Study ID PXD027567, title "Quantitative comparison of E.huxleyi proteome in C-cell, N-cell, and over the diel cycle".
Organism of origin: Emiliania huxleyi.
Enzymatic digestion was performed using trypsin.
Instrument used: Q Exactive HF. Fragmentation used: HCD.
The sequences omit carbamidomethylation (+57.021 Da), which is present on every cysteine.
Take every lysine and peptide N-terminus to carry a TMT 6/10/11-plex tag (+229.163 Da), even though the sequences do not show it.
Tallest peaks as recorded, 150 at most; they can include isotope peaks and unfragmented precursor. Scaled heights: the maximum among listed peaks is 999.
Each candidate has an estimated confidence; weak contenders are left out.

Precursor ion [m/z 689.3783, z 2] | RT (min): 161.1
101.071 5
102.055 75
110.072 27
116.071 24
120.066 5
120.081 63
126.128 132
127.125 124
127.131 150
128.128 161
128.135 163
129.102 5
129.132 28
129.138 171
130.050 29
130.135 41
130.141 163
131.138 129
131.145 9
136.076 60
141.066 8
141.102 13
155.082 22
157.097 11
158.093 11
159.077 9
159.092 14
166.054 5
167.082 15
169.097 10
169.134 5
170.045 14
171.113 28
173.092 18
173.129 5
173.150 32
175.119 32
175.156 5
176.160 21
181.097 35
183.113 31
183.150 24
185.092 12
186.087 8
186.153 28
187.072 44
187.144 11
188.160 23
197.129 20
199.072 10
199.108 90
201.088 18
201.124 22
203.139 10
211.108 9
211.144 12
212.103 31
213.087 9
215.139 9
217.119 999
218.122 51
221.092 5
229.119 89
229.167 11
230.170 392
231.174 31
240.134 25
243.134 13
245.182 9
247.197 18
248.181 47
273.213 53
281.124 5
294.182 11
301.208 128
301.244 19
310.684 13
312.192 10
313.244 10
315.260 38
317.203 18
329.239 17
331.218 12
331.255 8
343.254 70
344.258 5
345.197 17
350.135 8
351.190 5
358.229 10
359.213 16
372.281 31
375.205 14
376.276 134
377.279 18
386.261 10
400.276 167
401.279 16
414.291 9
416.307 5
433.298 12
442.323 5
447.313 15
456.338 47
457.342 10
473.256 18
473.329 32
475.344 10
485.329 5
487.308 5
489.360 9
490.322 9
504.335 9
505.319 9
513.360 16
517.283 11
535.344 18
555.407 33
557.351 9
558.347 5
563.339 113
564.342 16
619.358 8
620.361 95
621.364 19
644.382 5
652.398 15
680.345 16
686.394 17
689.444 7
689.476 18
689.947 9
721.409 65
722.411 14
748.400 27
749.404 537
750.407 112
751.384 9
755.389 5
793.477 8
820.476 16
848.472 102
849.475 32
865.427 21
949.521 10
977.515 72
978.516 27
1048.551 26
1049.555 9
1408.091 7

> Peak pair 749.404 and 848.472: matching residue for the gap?
The gap is 99.068, which matches valine (V), residue mass 99.068.

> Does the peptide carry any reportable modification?
No modification to report.

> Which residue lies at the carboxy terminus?
It is threonine (T).

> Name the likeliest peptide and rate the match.
1. AVYGEVEALPT, probability 0.99

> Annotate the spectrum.
120.066 is y1, 217.119 is y2, 301.208 is b1, 400.276 is b2, 563.339 is b3, 620.361 is b4, 749.404 is b5, 848.472 is b6, 977.515 is b7, 1048.551 is b8, 102.055 is y1-H2O, 199.108 is y2-H2O, 312.192 is y3-H2O, 273.213 is a1, 372.281 is a2, 535.344 is a3, 721.409 is a5, 820.476 is a6, 949.521 is a7, 159.077 is int GE-CO, 173.092 is int EA-CO, 183.150 is int LP-CO, 187.072 is int GE, 201.088 is int EA, 201.124 is int EV-CO, 211.108 is int EV-H2O, 211.144 is int LP, 221.092 is int YG, 229.119 is int EV, 350.135 is int YGE, 136.076 is immonium Y, 230.170 is whole tag, 126.128 is reporter ion, 127.125 is reporter ion, 127.131 is reporter ion, 128.128 is reporter ion, 128.135 is reporter ion, 129.132 is reporter ion, 129.138 is reporter ion, 130.135 is reporter ion, 130.141 is reporter ion, 131.138 is reporter ion, 131.145 is reporter ion, 218.122 is y2 13C, 231.174 is whole tag 13C, 401.279 is b2 13C, 564.342 is b3 13C, 621.364 is b4 13C, 722.411 is a5 13C, 750.407 is b5 13C, 849.475 is b6 13C, 978.516 is b7 13C, 1049.555 is b8 13C

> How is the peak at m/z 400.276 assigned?
The peak at m/z 400.276 is the ion b2, which here means the first 2 residues (AV), charge 1+.